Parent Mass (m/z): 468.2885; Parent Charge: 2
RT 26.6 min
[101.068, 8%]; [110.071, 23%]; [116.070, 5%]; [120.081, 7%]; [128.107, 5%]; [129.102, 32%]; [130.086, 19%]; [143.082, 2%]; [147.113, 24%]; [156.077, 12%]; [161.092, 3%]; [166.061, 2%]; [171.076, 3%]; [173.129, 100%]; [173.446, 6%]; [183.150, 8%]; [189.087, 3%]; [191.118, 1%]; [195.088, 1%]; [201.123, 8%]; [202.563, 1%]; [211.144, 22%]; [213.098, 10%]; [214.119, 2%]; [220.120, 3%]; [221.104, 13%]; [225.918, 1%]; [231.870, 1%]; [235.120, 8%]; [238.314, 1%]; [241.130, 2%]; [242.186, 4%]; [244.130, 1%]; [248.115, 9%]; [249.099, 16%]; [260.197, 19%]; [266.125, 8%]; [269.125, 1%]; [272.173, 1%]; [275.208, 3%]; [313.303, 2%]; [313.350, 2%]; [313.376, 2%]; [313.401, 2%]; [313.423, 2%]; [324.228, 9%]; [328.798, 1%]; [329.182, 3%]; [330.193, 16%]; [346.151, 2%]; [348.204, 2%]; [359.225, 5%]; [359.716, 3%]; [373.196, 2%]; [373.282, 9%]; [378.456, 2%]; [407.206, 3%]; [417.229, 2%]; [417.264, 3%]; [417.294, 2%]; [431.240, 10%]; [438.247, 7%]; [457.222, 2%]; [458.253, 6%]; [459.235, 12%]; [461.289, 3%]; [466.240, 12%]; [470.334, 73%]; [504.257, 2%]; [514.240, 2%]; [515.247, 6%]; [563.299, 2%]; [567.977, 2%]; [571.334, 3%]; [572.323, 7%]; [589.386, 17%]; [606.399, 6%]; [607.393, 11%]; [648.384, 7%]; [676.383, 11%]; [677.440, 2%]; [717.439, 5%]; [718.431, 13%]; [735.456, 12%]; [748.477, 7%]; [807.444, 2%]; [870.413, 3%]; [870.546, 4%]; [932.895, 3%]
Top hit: SIQHPLIK, 0.99
Molecular formula: C43H74N12O11
Precursor mass error: +2.6 ppm
Explained intensity: 62%
Bond coverage: 6 of 7
Peak assignments:
147.11: y1 +K
260.20: y2 +I
373.28: y3 +L
470.33: y4 +P
607.39: y5 +H
735.46: y6 +Q
201.12: b2 +SI
329.18: b3 +Q
466.24: b4 +H
563.30: b5 +P
676.38: b6 +L
129.10: y1-H2O
130.09: y1-NH3
242.19: y2-H2O
718.43: y6-NH3
359.72: y6-NH3^2
173.13: a2
438.25: a4
648.38: a6
183.15: PL-CO internal
211.14: PL internal
235.12: HP internal
266.13: QH internal
324.23: PLI internal
348.20: HPL internal
461.29: HPLI internal
110.07: imm(H)

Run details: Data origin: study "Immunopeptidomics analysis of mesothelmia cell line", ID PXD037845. The biological material was derived from Homo sapiens. Digestion: none; peptides measured without protease treatment. Measured on Orbitrap Fusion.